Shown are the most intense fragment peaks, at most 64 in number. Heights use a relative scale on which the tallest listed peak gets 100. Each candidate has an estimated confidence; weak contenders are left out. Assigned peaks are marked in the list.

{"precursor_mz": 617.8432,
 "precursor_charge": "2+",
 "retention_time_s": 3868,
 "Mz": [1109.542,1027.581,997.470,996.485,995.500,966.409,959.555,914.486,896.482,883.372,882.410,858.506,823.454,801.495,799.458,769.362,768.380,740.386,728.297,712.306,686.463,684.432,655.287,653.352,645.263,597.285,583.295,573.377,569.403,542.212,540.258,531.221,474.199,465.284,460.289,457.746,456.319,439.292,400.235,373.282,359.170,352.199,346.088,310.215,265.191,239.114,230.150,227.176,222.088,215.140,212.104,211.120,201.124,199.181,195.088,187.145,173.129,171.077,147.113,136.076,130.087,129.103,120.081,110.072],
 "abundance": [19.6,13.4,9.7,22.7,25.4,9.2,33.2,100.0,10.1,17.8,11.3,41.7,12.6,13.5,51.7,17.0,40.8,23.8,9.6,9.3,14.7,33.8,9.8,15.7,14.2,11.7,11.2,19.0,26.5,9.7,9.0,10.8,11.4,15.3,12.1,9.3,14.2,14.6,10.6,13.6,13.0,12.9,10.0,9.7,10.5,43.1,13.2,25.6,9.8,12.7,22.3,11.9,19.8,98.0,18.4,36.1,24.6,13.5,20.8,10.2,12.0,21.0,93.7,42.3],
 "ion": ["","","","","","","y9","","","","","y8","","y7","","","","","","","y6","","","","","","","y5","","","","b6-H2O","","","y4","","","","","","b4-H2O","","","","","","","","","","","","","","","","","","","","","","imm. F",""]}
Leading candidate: AGFTGDILLTAR
Assignment confidence: confident, 99%
PTMs: none
Chemical formula: C55H91N15O17
Precursor mass error: +0.1 ppm
Matched intensity: 18%
Source protein: carbonyl reductase (NADPH) (cbr1l, A0A8N7UZW2)
Taxon: Danio rerio
Order not shown by the fragments: A1-F3, L9-R12

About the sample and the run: Sample from Danio rerio. Experimental condition: material: gastrointestinal tract. Proteolysis: trypsin. Recorded with HCD fragmentation (instrument: Q Exactive HF).